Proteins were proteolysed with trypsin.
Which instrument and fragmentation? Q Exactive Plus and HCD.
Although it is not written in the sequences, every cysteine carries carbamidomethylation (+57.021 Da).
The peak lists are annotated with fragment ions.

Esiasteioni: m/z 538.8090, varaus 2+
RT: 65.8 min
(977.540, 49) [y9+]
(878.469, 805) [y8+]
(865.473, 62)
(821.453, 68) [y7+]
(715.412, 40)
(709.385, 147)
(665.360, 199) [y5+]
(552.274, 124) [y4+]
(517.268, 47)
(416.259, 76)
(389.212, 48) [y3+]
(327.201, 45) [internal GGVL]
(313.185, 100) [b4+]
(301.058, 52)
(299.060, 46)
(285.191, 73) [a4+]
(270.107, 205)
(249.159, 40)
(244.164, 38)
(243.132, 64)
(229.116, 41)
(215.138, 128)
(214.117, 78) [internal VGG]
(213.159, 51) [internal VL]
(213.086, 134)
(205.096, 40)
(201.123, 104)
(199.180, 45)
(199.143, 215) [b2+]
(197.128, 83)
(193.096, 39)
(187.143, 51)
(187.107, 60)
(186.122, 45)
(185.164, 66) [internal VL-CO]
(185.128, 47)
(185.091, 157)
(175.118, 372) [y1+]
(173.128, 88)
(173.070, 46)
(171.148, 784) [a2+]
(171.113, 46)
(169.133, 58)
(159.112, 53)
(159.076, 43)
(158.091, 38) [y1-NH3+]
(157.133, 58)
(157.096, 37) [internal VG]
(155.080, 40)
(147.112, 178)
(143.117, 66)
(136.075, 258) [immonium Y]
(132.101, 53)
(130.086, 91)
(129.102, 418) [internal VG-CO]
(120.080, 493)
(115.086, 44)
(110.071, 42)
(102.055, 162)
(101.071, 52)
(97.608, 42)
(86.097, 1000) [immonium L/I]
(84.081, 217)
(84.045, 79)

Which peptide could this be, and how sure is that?
VVGGVLYVDR (prob. 99%)

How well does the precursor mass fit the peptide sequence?
From the calculated m/z, 538.8086, an error of +0.8 ppm follows.

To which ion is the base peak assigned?
mz=86.097; ion=immonium L/I; description=the immonium ion of leucine or isoleucine